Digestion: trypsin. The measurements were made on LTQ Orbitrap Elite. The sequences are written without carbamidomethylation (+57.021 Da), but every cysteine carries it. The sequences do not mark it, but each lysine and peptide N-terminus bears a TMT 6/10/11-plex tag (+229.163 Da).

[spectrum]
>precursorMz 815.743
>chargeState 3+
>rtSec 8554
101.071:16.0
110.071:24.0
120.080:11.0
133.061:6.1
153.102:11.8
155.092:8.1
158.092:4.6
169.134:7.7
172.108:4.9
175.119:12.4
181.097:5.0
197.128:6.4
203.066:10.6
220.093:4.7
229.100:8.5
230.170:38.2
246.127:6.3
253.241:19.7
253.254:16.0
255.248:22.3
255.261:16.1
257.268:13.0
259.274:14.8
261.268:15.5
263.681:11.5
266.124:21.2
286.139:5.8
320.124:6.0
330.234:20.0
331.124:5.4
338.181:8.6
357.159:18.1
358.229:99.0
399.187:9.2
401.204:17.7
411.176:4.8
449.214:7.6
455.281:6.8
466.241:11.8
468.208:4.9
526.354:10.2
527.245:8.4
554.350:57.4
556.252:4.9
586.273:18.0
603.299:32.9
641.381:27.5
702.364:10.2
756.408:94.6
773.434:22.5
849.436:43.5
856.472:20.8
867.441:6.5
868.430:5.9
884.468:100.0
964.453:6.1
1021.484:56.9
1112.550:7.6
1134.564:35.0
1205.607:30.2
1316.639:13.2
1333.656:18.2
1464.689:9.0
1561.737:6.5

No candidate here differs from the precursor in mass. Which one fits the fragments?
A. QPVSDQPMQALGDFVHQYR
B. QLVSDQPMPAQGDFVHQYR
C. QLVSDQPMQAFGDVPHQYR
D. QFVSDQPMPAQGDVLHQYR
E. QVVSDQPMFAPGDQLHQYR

(A)
Totals of matched b and y ions: 17 for A, 9 for B, 5 for C, 5 for D and 5 for E.

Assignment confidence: 99%
Identified fragments:
immonium Q 101.071
immonium H 110.071
immonium F 120.080
y_1-NH3+ 158.092
internal PV-CO 169.134
y_1+ 175.119
internal PV 197.128
internal SD 203.066
internal PM 229.100
whole tag 230.170
internal HQ 266.124
internal LGD 286.139
internal GDF 320.124
a_1+ 330.234
internal SDQ 331.124
y_2+ 338.181
internal QPM 357.159
b_1+ 358.229
internal PVSD 399.187
y_3-NH3+ 449.214
b_2+ 455.281
y_3+ 466.241
a_3+ 526.354
internal PVSDQ 527.245
b_3+ 554.350
y_4-NH3+ 586.273
y_4+ 603.299
b_4+ 641.381
y_5+ 702.364
b_5+ 756.408
y_6+ 849.436
a_6+ 856.472
b_6-NH3+ 867.441
b_6+ 884.468
y_8+ 1021.484
b_8+ 1112.550
y_9+ 1134.564
y_10+ 1205.607
y_11-NH3+ 1316.639
y_11+ 1333.656